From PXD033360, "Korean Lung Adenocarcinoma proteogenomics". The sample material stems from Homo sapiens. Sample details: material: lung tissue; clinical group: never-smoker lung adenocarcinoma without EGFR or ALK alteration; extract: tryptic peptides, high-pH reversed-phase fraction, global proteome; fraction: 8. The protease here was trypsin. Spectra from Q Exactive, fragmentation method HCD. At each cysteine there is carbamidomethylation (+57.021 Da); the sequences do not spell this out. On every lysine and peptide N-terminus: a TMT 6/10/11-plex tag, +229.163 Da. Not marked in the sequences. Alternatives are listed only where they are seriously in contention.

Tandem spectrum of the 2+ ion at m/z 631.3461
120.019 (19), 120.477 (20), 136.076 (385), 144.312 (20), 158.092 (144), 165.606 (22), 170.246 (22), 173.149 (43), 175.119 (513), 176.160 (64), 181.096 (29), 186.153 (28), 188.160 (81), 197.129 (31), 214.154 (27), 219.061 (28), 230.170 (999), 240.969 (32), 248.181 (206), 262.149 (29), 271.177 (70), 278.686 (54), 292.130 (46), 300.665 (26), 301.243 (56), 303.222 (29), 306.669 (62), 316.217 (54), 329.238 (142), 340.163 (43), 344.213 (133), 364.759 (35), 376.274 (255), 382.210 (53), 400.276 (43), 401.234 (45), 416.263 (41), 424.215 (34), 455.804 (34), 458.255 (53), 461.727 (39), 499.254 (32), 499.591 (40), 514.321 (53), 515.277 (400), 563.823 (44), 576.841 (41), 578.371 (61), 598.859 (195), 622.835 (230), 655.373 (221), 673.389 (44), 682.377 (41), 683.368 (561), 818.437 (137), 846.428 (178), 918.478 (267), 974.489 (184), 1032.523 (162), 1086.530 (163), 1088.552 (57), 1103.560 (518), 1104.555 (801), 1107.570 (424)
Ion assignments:
whole tag 230.170
b6 683.368
y1 175.119
b4 515.277
Imm-Y 136.076
y9 918.478
p-17^2 622.835
a6 655.373
b8 974.489
b7 846.428
y1-17 158.092
a7 818.437
b1 344.213
y2-17 271.177
a1 316.217
b3 458.255
b2 401.234
y3 416.263
Candidate sequences:
1) NGGGPAYQLR (confidence 0.99)
Modified residues: only the fixed ones; Monoisotopic mass: 1260.6778 Da; Mass error: -0.1 ppm; Intensity explained: 52%; Bond coverage: 8 of 9; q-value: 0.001; Observed mass: 1260.678 Da